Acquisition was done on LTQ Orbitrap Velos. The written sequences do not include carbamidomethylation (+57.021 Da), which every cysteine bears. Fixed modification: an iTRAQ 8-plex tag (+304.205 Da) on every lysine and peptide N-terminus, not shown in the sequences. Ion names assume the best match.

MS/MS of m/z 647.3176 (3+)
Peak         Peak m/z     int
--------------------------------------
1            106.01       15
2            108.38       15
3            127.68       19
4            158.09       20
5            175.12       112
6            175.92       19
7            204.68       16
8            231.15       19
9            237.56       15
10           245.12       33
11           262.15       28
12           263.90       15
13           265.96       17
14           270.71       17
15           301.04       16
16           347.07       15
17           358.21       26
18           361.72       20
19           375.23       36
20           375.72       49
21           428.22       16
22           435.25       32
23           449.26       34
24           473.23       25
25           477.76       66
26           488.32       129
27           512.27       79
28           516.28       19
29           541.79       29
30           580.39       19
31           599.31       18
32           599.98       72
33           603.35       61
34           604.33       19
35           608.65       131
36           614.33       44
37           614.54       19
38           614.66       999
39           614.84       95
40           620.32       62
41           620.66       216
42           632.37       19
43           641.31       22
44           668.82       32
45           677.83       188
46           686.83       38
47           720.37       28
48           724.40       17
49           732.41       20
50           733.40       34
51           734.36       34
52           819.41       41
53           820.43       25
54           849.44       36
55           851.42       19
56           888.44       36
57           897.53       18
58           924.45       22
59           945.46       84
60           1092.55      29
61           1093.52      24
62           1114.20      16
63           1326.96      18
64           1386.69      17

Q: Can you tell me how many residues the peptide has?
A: Residues: 14.

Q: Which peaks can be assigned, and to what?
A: [(158.09, "y1-NH3"), (175.12, "y1"), (231.15, "b1++"), (245.12, "y2-NH3"), (262.15, "y2"), (358.21, "y3-NH3"), (375.23, "y3"), (375.72, "b4++"), (449.26, "b5++"), (473.23, "y9-H3PO4++"), (477.76, "b6++"), (488.32, "y4"), (512.27, "b7-H3PO4++"), (603.35, "y5"), (614.66, "p-H3PO4+++"), (620.32, "b9-H3PO4++"), (632.37, "b3-NH3"), (641.31, "p-H2O+++"), (677.83, "b10-H3PO4++"), (733.40, "b4-NH3"), (734.36, "b11-H3PO4++"), (819.41, "y7"), (820.43, "y7 iso1"), (888.44, "y8-H3PO4"), (945.46, "y9-H3PO4"), (1092.55, "y10-H3PO4")]

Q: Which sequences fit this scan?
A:
1. RSTTFGS[Phospho]SEDLLSR (prob. 0.99)

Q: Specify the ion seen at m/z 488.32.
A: For m/z 488.32, the assignment is y4: the last 4 residues (LLSR), charge 1+.

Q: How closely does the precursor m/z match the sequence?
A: m/z calculated: 647.3191. Resulting error: -2.3 ppm.

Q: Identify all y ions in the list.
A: y1, y2, y3, y4, y5 and y7.

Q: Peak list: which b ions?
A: b1, b4, b5 and b6.